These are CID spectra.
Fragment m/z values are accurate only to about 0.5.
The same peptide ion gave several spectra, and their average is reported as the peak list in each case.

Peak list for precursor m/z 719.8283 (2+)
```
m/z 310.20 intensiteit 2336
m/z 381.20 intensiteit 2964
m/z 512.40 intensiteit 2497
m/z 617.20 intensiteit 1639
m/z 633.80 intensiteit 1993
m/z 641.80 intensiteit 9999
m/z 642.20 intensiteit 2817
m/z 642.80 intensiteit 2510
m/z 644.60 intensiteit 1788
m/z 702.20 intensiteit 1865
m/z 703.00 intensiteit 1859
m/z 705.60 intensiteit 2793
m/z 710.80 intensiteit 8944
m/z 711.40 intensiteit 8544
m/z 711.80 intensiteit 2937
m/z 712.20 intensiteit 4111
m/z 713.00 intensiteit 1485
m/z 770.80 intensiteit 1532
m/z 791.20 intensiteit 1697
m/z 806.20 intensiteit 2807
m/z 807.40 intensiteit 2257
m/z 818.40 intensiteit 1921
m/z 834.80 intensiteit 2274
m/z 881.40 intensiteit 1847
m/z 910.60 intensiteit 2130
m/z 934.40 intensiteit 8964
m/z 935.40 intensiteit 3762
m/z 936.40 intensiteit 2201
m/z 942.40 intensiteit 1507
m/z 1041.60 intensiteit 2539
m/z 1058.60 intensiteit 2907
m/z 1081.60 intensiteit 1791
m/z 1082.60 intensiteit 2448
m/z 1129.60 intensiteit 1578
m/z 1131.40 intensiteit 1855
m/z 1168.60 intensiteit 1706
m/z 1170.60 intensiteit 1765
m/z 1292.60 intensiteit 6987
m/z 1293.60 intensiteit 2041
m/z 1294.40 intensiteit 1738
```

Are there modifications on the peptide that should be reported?
No, none to report.

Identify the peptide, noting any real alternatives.
GVNSFQMYMAYK (prob. 0.99)

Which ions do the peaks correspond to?
310.20 -> y2 | 381.20 -> y3 | 512.40 -> y4 | 934.40 -> y7 | 1081.60 -> y8 | 1168.60 -> y9 | 641.80 -> y10++ | 1058.60 -> b9 | 1129.60 -> b10 | 1292.60 -> b11 | 710.80 -> precursor-H2O++ | 935.40 -> y7 13C | 1293.60 -> b11 13C

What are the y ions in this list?
y2, y3, y4, y7, y8, y9 and y10.

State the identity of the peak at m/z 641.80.
Ion: y10++. m/z: 641.80. Corresponds to the last 10 residues (NSFQMYMAYK), charge 2+.

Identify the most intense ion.
The signal at m/z 641.80 corresponds to y10++, namely the last 10 residues (NSFQMYMAYK), charge 2+.

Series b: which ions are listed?
b9, b10 and b11.